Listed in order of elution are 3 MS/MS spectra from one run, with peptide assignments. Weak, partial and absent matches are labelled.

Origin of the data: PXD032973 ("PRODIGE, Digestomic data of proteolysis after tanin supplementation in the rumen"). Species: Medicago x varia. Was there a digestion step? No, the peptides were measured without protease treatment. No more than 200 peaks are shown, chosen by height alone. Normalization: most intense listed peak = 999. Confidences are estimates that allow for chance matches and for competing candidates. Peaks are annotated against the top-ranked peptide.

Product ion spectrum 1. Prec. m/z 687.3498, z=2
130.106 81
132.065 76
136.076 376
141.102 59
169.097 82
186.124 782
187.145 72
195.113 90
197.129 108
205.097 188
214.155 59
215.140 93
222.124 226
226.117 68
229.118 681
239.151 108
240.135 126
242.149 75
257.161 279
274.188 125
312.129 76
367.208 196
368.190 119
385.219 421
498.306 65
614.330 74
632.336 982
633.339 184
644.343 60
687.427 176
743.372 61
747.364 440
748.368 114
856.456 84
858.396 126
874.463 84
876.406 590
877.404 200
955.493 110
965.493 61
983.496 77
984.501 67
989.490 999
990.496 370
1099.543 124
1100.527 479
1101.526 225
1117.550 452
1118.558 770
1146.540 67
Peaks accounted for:
mz,ion
632.336,y6+
747.364,y7+
876.406,y8+
989.490,y9+
1117.550,y10+
257.161,b3+
385.219,b4+
498.306,b5+
955.493,b9+
614.330,y6-H2O+
858.396,y8-H2O+
1099.543,y10-H2O+
1100.527,y10-NH3+
239.151,b3-H2O+
240.135,b3-NH3+
367.208,b4-H2O+
368.190,b4-NH3+
186.124,internal GK
187.145,internal TL-CO
197.129,internal TL-H2O
214.155,internal QL-CO
215.140,internal TL
242.149,internal QL
633.339,y6+ isotope
748.368,y7+ isotope
877.404,y8+ isotope
990.496,y9+ isotope
1101.526,y10-NH3+ isotope
First choice: AGKQLEDGRTLAD
Estimated probability: 0.90
Molecular formula: C56H96N18O22
Theoretical neutral mass: 1372.6947 Da
Observed mass: 1372.685 Da

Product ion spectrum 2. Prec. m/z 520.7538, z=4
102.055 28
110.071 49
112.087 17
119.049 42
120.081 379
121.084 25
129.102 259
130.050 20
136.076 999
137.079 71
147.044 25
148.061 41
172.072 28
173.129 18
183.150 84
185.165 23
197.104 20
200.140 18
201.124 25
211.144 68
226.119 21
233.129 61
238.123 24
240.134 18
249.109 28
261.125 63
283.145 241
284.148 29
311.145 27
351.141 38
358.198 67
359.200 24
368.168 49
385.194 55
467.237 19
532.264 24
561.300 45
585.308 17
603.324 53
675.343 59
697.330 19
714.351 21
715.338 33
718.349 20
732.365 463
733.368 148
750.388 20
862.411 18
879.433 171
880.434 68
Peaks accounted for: no ion series assigned
First choice: unknown
Observed mass: 2078.986 Da

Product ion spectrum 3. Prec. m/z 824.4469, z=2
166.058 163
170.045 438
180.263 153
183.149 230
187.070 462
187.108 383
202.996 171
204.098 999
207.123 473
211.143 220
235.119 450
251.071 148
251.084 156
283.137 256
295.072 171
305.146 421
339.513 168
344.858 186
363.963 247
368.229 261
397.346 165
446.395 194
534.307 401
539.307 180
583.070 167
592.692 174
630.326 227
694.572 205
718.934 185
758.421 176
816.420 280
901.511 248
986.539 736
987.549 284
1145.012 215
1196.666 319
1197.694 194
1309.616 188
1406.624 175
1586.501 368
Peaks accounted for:
mz,ion
204.098,y2+
305.146,y3+
187.108,b2+
534.307,b5+
986.539,b10+
1196.666,b12+
187.070,y2-NH3+
987.549,b10+ isotope
First choice: SVLPHPQGLGPLFTGQ
Estimated probability: 0.90
Molecular formula: C76H118N20O21
Theoretical neutral mass: 1646.8780 Da
Observed mass: 1646.879 Da